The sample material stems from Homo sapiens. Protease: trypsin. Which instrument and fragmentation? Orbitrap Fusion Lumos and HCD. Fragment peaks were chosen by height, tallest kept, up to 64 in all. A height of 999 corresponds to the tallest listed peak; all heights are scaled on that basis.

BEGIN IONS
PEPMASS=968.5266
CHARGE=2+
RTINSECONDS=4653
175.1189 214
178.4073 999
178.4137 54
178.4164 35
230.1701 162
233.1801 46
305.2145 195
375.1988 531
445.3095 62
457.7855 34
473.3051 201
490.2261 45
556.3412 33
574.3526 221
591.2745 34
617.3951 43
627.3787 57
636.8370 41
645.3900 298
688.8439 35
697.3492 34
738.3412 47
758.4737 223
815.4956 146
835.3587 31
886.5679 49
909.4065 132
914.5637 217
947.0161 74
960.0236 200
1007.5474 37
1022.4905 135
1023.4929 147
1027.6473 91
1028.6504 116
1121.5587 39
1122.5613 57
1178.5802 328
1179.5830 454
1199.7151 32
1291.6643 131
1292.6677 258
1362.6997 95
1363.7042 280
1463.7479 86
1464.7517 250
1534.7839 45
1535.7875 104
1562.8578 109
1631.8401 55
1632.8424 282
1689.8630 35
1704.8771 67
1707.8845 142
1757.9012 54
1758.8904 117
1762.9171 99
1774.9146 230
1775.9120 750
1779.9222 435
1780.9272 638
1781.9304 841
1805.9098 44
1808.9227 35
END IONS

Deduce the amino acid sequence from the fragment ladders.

The precursor m/z of 968.5266 at charge 2+ translates to a neutral mass of 1935.039 Da.

From the C-terminus, the y series, with water plus one proton (19.018) as its origin:
y1 175.1189: +156.1011 = R
y3 375.1988: +200.0799 = possibly A + E (order not shown)
y4 490.2261: +115.0273 = D
y5 591.2745: +101.0484 = T
y6 738.3412: +147.0667 = F
y8 909.4065: +171.0653 = possibly G + N (order not shown)
y9 1022.4905: +113.0840 = L/I
y10 1121.5587: +99.0682 = V
y11 1178.5802: +57.0215 = G
y12 1291.6643: +113.0841 = L/I
y13 1362.6997: +71.0354 = A
y14 1463.7479: +101.0482 = T
y15 1534.7839: +71.0360 = A
The last y ion falls 401.26 short of MH+, which corresponds to P with the terminal +304.21

Take a proton (1.007) as the start and read the b series from the N-terminus:
b2 473.3051: +472.2978 = possibly A + P, after taking off the terminal +304.21 (order not shown)
b3 574.3526: +101.0475 = T
b4 645.3900: +71.0374 = A
b5 758.4737: +113.0837 = L/I
b6 815.4956: +57.0219 = G
b7 914.5637: +99.0681 = V
b8 1027.6473: +113.0836 = L/I

These steps get as far as [TMTpro]-PATALGVL[171.0653]FTD[200.0799]R, leaving the gaps open. L stands for leucine or isoleucine, which have the same mass.

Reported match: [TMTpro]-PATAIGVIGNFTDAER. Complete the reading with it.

GN accounts for the 171.0653 gap (calc. 171.064).
AE accounts for the 200.0799 gap (calc. 200.080).
Whole peptide: calculated 1935.039 Da, measured 1935.039.

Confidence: 99%
Marked peaks: {"175.12": "y1", "305.21": "tag ion", "375.20": "y3", "445.31": "a2", "473.31": "b2", "490.23": "y4", "556.34": "b3-H2O", "574.35": "b3", "591.27": "y5", "617.40": "a4", "627.38": "b4-H2O", "645.39": "b4", "738.34": "y6", "758.47": "b5", "815.50": "b6", "835.36": "y7-NH3", "886.57": "a7", "909.41": "y8", "914.56": "b7", "1022.49": "y9", "1023.49": "y9 13C", "1027.65": "b8", "1028.65": "b8 13C", "1121.56": "y10", "1178.58": "y11", "1179.58": "y11 13C", "1291.66": "y12", "1362.70": "y13", "1463.75": "y14", "1534.78": "y15"}